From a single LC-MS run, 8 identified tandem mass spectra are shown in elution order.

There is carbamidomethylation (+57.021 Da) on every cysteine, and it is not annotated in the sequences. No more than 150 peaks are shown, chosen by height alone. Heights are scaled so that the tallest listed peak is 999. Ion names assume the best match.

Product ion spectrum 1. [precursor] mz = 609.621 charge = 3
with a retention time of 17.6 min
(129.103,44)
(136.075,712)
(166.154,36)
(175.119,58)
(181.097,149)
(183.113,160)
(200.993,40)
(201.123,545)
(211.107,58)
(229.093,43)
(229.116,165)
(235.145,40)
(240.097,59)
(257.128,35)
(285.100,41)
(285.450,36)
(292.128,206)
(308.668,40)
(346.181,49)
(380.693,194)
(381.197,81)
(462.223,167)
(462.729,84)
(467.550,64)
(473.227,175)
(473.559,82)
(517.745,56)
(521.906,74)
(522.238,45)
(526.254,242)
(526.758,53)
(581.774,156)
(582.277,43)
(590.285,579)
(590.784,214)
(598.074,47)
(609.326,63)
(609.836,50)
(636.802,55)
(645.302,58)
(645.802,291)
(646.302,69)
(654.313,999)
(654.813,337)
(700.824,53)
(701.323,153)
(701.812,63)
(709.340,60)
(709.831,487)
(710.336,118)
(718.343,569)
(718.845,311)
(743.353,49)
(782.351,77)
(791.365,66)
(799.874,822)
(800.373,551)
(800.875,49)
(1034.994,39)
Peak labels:
654.313  y12++
799.874  y14++
136.075  immonium Y
590.285  y11++
718.343  y13++
800.373  y14++ isotope
201.123  a2
709.831  y13-NH3++
654.813  y12++ isotope
718.845  y13++ isotope
645.802  y12-NH3++
526.254  y10++
590.784  y11++ isotope
292.128  internal YQ
380.693  y8++
462.223  y9++
229.116  b2
581.774  y11-NH3++
710.336  y13-NH3++ isotope
462.729  y9++ isotope
381.197  y8++ isotope
646.302  y12-NH3++ isotope
791.365  y14-NH3++
709.340  y13-H2O++
175.119  y1
645.302  y12-H2O++
211.107  b2-H2O
517.745  y10-NH3++
526.758  y10++ isotope
743.353  y8-NH3
346.181  y3
800.875  y14++ 2nd isotope
582.277  y11-NH3++ isotope
308.668  y6++
Sequence: EVYQQQQYGSGGRGNR
Chance of being right: 99%
Neutral mass: 1825.841 Da

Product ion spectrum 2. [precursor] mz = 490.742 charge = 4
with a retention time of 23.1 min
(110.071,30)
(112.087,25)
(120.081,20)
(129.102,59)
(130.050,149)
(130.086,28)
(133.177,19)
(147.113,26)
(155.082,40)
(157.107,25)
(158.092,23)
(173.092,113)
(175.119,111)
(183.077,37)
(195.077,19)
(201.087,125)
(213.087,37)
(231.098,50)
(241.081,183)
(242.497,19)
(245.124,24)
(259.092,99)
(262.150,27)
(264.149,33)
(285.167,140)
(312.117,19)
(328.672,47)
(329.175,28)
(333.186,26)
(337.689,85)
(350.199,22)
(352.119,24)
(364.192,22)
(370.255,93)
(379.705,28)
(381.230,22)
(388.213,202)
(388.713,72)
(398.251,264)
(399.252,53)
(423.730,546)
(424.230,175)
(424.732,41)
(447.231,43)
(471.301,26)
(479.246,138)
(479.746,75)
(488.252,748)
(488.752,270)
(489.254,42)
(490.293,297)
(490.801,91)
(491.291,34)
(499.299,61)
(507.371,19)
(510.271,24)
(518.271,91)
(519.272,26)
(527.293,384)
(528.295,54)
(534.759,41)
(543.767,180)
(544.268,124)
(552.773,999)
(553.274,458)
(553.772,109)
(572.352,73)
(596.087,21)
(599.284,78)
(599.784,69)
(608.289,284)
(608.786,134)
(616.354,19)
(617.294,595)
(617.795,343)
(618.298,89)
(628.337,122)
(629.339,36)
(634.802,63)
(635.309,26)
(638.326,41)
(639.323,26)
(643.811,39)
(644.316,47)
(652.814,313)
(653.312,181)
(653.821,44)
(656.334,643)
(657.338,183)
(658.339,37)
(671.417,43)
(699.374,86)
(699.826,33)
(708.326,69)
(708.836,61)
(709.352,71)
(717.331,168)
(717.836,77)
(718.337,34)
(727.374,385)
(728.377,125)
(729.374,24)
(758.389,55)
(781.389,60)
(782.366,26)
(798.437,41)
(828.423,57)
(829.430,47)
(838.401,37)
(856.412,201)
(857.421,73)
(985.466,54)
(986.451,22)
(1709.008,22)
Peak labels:
552.773  y10++
488.252  y9++
656.334  b5
617.294  y11++
423.730  y8++
553.274  y10++ isotope
727.374  b6
527.293  b4
617.795  y11++ isotope
652.814  y12++
608.289  y11-H2O++
488.752  y9++ isotope
398.251  b3
388.213  y7++
856.412  b7
241.081  internal EE-H2O
657.338  b5 isotope
653.312  y12++ isotope
543.767  y10-H2O++
424.230  y8++ isotope
717.331  y13++
285.167  b2
479.246  y9-H2O++
608.786  y11-H2O++ isotope
201.087  internal EA
728.377  b6 isotope
544.268  y10-H2O++ isotope
628.337  a5
173.092  internal AT
175.119  y1
553.772  y10++ 2nd isotope
259.092  internal EE
370.255  a3
518.271  y5
618.298  y11++ 2nd isotope
699.374  a6
337.689  y6++
717.836  y13++ isotope
479.746  y9-H2O++ isotope
857.421  b7 isotope
388.713  y7++ isotope
708.326  y13-H2O++
499.299  a4
828.423  a7
758.389  y7-NH3
985.466  b8
528.295  b4 isotope
399.252  b3 isotope
231.098  internal EE-CO
829.430  a7 isotope
328.672  b5++
644.316  y12-H2O++ isotope
447.231  y4
489.254  y9++ 2nd isotope
638.326  b5-H2O
424.732  y8++ 2nd isotope
155.082  internal AT-H2O
643.811  y12-H2O++
838.401  y15++
183.077  internal EA-H2O
658.339  b5 2nd isotope
629.339  a5 isotope
718.337  y13++ 2nd isotope
264.149  b4++
329.175  b5++ isotope
262.150  y2
333.186  y3
519.272  y5 isotope
112.087  immonium R-NH3
157.107  y1-H2O
729.374  b6 2nd isotope
510.271  b4-NH3
245.124  y2-NH3
158.092  y1-NH3
381.230  b3-NH3
364.192  b6++
Sequence: RQLEEAEEEATRANASR
Chance of being right: 99%
Neutral mass: 1958.939 Da

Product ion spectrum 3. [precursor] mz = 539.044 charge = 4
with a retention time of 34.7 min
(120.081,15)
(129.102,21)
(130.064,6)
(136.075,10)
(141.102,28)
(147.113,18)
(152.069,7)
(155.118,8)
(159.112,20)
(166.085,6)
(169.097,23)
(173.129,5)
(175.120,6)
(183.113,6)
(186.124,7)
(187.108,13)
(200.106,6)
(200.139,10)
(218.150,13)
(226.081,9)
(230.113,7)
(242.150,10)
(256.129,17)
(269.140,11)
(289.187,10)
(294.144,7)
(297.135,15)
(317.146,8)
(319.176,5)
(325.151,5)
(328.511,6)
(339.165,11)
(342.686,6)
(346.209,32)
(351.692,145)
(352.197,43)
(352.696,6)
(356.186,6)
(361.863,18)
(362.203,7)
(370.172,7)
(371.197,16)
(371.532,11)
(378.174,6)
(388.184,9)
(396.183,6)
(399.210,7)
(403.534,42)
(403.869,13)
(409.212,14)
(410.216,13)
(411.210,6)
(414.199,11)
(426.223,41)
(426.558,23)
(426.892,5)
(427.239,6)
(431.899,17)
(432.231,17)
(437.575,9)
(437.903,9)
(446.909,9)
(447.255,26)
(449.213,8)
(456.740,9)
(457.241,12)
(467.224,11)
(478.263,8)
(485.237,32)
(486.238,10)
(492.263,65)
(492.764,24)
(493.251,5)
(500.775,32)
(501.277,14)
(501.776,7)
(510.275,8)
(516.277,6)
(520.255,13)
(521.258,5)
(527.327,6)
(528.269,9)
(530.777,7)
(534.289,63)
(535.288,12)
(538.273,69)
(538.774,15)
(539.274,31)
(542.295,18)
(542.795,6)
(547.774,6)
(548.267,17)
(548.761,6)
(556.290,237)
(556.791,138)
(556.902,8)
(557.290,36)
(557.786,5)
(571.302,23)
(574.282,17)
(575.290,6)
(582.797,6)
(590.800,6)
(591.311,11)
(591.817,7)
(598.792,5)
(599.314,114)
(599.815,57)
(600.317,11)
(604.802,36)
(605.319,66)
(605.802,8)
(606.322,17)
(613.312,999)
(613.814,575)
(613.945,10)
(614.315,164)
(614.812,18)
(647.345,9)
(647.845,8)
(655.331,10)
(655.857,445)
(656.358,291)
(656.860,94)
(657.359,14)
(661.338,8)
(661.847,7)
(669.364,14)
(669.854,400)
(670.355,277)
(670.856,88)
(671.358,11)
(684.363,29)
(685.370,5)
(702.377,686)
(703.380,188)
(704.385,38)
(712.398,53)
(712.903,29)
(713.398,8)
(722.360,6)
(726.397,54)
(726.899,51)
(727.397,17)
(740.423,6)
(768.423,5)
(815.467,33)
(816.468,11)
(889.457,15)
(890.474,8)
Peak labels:
613.312  b11++
702.377  y8
613.814  b11++ isotope
669.854  b12++
670.355  b12++ isotope
556.290  b10++
703.380  y8 isotope
614.315  b11++ 2nd isotope
351.692  y8++
556.791  b10++ isotope
670.856  b12++ 2nd isotope
605.319  y7
492.263  b9++
534.289  y6
726.397  b13++
726.899  b13++ isotope
352.197  y8++ isotope
704.385  y8 2nd isotope
604.802  b11-NH3++
557.290  b10++ 2nd isotope
815.467  y9
485.237  internal PASTGA
346.209  y4
684.363  y8-H2O
141.102  internal PA-CO
447.255  y5
492.764  b9++ isotope
169.097  internal PA
571.302  b4
129.102  y1-H2O
147.113  y1
614.812  b11++ 3rd isotope
606.322  y7 isotope
256.129  internal PAS
727.397  b13++ 2nd isotope
371.197  b10+++
409.212  b11+++
218.150  y2
535.288  y6 isotope
816.468  y9 isotope
671.358  b12++ 3rd isotope
414.199  internal PASTG
371.532  b10+++ isotope
486.238  internal PASTGA isotope
289.187  y3
200.139  y2-H2O
446.909  b12+++
456.740  b8++
317.146  internal ASTG
661.338  b12-NH3++
230.113  internal TGA
328.511  b9+++
352.696  y8++ 2nd isotope
342.686  y8-H2O++
547.774  b10-NH3++
516.277  y6-H2O
685.370  y8-H2O isotope
557.786  b10++ 3rd isotope
Sequence: LWRDGRGAAQNIIPASTGAAK
Chance of being right: 99%
Neutral mass: 2152.147 Da

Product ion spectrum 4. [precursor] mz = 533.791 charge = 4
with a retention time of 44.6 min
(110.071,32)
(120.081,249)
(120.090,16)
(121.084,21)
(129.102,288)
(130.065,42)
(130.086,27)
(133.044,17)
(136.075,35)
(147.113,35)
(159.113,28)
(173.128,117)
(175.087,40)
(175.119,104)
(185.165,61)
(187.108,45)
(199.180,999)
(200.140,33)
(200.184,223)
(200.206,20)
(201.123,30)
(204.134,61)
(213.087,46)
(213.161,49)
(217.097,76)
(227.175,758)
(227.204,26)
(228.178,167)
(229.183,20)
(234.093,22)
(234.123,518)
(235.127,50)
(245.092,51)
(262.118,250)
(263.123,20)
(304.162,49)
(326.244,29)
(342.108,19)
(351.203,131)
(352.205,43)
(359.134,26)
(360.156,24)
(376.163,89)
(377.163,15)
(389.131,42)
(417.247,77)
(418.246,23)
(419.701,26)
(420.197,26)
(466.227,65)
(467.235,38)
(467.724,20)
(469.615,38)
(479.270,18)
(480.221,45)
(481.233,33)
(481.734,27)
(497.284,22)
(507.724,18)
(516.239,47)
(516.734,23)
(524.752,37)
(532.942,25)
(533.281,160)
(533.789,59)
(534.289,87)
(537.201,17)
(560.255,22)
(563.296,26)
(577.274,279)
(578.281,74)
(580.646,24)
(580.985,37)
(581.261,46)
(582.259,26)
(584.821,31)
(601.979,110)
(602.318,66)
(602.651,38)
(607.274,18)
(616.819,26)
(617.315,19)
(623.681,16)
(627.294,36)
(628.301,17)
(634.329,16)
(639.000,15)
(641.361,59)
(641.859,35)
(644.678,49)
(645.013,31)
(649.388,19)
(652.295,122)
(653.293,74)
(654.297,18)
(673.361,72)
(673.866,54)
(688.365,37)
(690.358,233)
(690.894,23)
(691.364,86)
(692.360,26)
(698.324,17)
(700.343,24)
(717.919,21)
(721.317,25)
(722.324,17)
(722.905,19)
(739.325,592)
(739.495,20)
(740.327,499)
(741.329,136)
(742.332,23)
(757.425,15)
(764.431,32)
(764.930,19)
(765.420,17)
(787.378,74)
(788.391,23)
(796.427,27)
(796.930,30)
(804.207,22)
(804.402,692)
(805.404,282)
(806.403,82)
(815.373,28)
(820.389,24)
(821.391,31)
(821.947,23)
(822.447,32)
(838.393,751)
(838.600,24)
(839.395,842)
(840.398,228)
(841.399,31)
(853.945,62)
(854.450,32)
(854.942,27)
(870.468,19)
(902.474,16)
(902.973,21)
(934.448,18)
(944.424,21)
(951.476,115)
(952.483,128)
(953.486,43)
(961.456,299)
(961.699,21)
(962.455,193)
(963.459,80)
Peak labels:
120.081  immonium F
173.128  a2
601.979  y15+++
175.119  y1
376.163  y3-NH3
673.361  y11++
602.318  y15+++ isotope
853.945  y14++
641.361  y11-CH4SO++
533.789  precursor++++
673.866  y11++ isotope
644.678  y16+++
480.221  y4
602.651  y15+++ 2nd isotope
580.985  b15+++ isotope
688.365  b6
627.294  y5
641.859  y11-CH4SO++ isotope
822.447  y14-CH4SO++ isotope
764.431  y13-CH4SO++
110.071  immonium H
854.450  y14++ isotope
645.013  y16+++ isotope
584.821  y10-CH4SO++
201.123  b2
796.930  y13++ isotope
796.427  y13++
616.819  y10++
563.296  y5-CH4SO
580.646  b15+++
690.894  y12-CH4SO++
821.947  y14-CH4SO++
121.084  immonium F isotope
717.919  b12++
902.973  y15++ isotope
649.388  b11++
870.468  b15++
764.930  y13-CH4SO++ isotope
617.315  y10++ isotope
722.905  y12++
698.324  y6
628.301  y5 isotope
902.474  y15++
634.329  y6-CH4SO
377.163  y3-NH3 isotope
Sequence: SLKPDFVLIRQHAFSM(+15.99)AR
Chance of being right: 90%
Neutral mass: 2131.135 Da
Further peaks fit a co-eluting peptide: LLVSADDFGK (2+, m/z 532.78): y1 147.113, y2 204.134, b2 227.175, b3 326.244, y3 351.203, y4 466.227, y6 652.295, y7 739.325, y8 838.393, y9 951.476

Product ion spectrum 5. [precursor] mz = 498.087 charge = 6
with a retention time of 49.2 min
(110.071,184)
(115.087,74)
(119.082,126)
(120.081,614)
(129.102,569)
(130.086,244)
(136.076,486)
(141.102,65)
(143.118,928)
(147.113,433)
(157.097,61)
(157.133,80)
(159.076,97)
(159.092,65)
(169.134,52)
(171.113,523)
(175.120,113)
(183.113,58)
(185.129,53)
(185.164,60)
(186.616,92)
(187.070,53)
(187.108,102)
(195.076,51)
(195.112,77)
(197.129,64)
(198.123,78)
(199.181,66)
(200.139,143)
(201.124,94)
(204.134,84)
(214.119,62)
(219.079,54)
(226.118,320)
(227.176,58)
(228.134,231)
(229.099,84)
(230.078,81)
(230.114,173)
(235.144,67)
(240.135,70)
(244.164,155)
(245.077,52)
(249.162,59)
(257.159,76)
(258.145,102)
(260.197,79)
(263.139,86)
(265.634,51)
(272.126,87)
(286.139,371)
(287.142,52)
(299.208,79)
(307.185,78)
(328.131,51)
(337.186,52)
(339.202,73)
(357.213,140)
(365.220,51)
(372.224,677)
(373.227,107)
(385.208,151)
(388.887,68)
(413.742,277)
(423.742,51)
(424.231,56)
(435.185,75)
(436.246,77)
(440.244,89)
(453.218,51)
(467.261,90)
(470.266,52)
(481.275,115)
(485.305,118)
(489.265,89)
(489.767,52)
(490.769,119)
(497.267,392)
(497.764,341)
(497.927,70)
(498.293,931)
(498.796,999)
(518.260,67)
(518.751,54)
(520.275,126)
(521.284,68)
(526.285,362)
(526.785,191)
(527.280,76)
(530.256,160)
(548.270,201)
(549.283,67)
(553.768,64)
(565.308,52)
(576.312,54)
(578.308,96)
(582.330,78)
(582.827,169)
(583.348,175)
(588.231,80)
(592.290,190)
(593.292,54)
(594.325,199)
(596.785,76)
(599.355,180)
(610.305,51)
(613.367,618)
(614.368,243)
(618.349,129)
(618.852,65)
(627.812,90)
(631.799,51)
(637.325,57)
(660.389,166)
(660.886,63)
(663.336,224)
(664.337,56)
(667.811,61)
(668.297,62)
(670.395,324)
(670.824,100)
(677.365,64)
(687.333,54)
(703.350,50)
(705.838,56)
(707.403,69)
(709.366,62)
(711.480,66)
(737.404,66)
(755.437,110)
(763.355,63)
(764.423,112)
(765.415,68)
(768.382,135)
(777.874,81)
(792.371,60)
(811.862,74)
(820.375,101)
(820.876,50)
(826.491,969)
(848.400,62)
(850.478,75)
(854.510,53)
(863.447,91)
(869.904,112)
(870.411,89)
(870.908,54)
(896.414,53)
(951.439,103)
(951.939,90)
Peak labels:
143.118  a2
372.224  y3
120.081  immonium F
129.102  y1-H2O
171.113  b2
136.076  immonium Y
147.113  y1
286.139  b3
130.086  y1-NH3
548.270  b5
110.071  immonium H
599.355  y5
230.114  internal GTA
530.256  b5-H2O
385.208  b4
357.213  a4
520.275  a5
485.305  y4
755.437  y7
373.227  y3 isotope
258.145  a3
186.616  y3++
272.126  internal GDV
582.330  y5-NH3
257.159  y2-H2O
435.185  internal GDVY
339.202  internal LPQ
854.510  y8
287.142  b3 isotope
Sequence: LGDVYVNDAFGTAHRAHSSMVGVNLPQK
Chance of being right: 90%
Neutral mass: 2982.478 Da

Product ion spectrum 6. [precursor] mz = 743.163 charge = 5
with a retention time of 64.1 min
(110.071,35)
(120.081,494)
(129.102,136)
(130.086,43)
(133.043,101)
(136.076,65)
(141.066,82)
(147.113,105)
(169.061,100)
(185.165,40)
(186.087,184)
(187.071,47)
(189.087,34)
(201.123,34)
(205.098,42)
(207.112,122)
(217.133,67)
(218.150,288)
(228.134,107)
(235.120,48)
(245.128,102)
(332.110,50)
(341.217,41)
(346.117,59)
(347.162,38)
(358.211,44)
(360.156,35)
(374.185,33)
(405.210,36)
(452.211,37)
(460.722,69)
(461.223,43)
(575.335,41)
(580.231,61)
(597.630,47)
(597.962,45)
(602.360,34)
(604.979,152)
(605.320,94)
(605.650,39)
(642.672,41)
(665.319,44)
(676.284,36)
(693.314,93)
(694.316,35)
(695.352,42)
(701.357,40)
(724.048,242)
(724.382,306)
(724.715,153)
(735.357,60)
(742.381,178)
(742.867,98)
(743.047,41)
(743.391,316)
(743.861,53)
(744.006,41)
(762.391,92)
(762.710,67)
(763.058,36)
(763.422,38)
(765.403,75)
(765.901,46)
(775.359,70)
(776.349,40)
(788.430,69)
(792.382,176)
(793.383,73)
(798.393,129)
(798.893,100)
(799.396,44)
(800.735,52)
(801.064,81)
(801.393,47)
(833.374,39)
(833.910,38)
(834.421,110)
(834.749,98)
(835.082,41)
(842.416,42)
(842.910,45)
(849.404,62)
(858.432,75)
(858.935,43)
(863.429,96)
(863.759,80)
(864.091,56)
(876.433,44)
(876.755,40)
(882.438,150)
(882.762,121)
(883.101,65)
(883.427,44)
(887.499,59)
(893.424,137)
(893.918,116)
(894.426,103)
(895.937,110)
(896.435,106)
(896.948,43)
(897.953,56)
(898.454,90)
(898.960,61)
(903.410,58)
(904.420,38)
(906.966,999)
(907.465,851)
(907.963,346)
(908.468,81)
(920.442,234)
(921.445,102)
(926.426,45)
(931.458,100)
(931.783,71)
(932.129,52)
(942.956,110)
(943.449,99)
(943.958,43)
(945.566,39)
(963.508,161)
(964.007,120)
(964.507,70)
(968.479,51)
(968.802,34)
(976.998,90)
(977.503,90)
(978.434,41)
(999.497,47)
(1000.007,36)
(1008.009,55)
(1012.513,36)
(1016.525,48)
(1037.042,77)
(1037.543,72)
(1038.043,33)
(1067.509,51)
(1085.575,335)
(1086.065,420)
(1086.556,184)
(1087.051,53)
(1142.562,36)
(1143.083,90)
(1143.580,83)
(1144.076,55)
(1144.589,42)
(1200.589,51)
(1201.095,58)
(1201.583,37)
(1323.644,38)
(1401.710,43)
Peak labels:
906.966  y15++
907.465  y15++ isotope
120.081  immonium F
907.963  y15++ 2nd isotope
1085.575  y18++
724.382  y18+++ isotope
218.150  y2
724.048  y18+++
920.442  b8
186.087  b2
792.382  b7
963.508  y16++
724.715  y18+++ 2nd isotope
604.979  y15+++
882.438  y23+++
129.102  y1-H2O
964.007  y16++ isotope
834.421  y21+++
228.134  internal VQ
147.113  y1
921.445  b8 isotope
245.128  internal PF
133.043  immonium C(cam)
169.061  b2-NH3
931.458  y24+++
834.749  y21+++ isotope
863.429  y22+++
693.314  b6
762.391  y19+++
1143.083  y19++
898.454  y15-NH3++
1143.580  y19++ isotope
801.064  y20+++ isotope
908.468  y15++ 3rd isotope
863.759  y22+++ isotope
1037.042  y17++
858.432  y14++
765.403  y13++
793.383  b7 isotope
1037.543  y17++ isotope
964.507  y16++ 2nd isotope
775.359  b7-NH3
788.430  y7
460.722  b8++
217.133  internal PF-CO
898.960  y15-NH3++ isotope
580.231  b5
346.117  b3
887.499  y8
903.410  b8-NH3
1201.095  y20++ isotope
897.953  y15-H2O++
864.091  y22+++ 2nd isotope
1144.076  y19++ 2nd isotope
800.735  y20+++
1200.589  y20++
1067.509  b9
332.110  internal TDD
235.120  internal PH
1016.525  y9
999.497  y9-NH3
801.393  y20+++ 2nd isotope
187.071  internal AD
765.901  y13++ isotope
665.319  a6
358.211  internal PFL
1401.710  y12
130.086  y1-NH3
858.935  y14++ isotope
461.223  b8++ isotope
205.098  internal FG
642.672  y16+++
835.082  y21+++ 2nd isotope
575.335  internal PHIVQ
341.217  internal IVQ
701.357  y12++
904.420  b8-NH3 isotope
347.162  b6++
452.211  b8-NH3++
676.284  b6-NH3
360.156  internal DPF
694.316  b6 isotope
110.071  immonium H
201.123  y2-NH3
602.360  y5
189.087  internal ST
1038.043  y17++ 2nd isotope
Sequence: ANCPHIVQFGSTDDPFLPWKEQQEVADRLDAK
Chance of being right: 99%
Neutral mass: 3710.779 Da

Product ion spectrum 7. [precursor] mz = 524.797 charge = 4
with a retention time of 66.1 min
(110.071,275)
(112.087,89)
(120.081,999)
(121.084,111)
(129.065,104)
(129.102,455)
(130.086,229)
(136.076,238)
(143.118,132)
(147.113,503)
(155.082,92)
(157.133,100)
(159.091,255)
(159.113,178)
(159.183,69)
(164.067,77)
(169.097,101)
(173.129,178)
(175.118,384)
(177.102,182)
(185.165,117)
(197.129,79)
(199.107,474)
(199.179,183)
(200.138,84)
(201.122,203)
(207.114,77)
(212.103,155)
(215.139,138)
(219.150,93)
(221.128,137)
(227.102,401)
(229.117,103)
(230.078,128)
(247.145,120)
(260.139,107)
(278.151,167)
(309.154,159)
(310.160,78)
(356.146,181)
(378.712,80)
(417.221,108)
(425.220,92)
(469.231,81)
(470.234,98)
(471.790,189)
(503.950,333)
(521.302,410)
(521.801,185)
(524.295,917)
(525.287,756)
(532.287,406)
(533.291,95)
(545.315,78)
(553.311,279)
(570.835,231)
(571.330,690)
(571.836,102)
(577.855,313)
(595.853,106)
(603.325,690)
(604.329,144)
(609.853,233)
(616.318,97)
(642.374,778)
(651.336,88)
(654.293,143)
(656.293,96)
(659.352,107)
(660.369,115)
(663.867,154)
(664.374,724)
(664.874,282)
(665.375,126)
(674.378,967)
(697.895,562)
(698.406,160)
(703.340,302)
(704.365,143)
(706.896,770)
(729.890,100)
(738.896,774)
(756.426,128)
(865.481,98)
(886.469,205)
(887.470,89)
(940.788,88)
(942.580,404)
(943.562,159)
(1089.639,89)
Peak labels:
120.081  immonium F
603.325  b5
697.895  y12++
147.113  y1
129.102  y1-H2O
532.287  b4
942.580  y8
130.086  y1-NH3
471.790  y8++
604.329  b5 isotope
660.369  y11-H2O++
121.084  immonium F isotope
595.853  y10++
865.481  b15-H2O++
533.291  b4 isotope
112.087  immonium R-NH3
1089.639  y9
Sequence: RIFDAVGFTFPNRLLTTK
Chance of being right: 90%
Neutral mass: 2095.159 Da

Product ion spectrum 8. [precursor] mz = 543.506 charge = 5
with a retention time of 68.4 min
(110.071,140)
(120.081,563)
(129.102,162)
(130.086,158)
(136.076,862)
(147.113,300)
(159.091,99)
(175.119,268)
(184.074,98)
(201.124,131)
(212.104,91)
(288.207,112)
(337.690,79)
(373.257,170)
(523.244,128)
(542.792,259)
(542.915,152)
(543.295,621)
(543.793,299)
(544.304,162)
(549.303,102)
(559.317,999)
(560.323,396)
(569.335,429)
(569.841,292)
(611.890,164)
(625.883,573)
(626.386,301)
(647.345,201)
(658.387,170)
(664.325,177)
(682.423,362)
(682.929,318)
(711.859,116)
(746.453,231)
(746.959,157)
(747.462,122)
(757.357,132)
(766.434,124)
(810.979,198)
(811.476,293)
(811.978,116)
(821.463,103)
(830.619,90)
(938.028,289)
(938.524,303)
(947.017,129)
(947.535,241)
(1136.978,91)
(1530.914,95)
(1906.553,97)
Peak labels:
559.317  y5
136.076  immonium Y
625.883  b10++
120.081  b2-NH3++
569.335  b9++
560.323  y5 isotope
682.423  b11++
682.929  b11++ isotope
938.524  b16-H2O++ isotope
626.386  b10++ isotope
811.476  b13++ isotope
569.841  b9++ isotope
938.028  b16-H2O++
175.119  y1
746.453  b12++
810.979  b13++
373.257  y3
658.387  y6
746.959  b12++ isotope
947.017  b16++
747.462  b12++ 2nd isotope
811.978  b13++ 2nd isotope
821.463  y7
Sequence: VRLLREELQLLQEQGSYVGEVVR
Chance of being right: 90%
Neutral mass: 2712.494 Da

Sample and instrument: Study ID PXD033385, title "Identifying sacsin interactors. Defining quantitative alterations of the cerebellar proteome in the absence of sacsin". Species in the dataset: Homo sapiens and Mus musculus. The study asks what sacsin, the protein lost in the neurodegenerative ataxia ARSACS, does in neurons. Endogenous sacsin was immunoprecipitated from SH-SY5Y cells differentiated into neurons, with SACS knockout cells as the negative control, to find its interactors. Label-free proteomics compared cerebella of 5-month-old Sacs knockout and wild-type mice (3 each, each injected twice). Recorded for this sample: strain: C57BL/6; material: cerebellum; genotype: wild type; extract: whole tissue lysate (8 M urea); method: Orbitrap Exploris 480. Proteolytic enzyme: trypsin. Fragmentation | HCD.